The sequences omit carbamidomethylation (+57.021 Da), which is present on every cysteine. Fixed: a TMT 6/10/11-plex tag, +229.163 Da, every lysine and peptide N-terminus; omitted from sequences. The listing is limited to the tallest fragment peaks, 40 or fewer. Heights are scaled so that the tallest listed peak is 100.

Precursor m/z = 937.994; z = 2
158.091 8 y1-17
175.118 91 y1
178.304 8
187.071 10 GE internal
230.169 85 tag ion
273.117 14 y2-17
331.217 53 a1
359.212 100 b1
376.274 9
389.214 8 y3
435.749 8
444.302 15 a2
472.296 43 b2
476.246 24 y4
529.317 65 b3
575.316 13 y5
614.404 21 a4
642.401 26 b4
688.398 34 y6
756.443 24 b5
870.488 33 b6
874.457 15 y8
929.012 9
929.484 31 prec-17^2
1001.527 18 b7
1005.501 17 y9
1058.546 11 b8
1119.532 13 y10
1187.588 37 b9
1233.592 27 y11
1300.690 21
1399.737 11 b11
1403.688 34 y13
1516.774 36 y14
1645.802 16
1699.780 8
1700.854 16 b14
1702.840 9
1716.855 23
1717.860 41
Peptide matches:
  ELGINNMGELVSVDR, secure, 99%
Mods: only the fixed ones
Elemental formula: C76[13C]4H136N21[15N]O27S
Calculated mass: 1873.9771 Da
Backbone bonds with an ion: 13 of 14
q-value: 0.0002
Neutral mass: 1873.973 Da

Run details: The study covers Homo sapiens and Mus musculus. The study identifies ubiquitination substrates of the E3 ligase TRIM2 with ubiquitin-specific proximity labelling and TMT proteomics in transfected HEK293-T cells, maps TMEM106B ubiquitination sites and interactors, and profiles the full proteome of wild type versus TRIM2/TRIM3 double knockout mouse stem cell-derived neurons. Sample details: method: TMT isobaric labelling, high pH reversed-phase fractionation, nanoLC-MS/MS DDA; fraction: fraction 10. Protein cleavage by trypsin. Precursor fragmentation: HCD.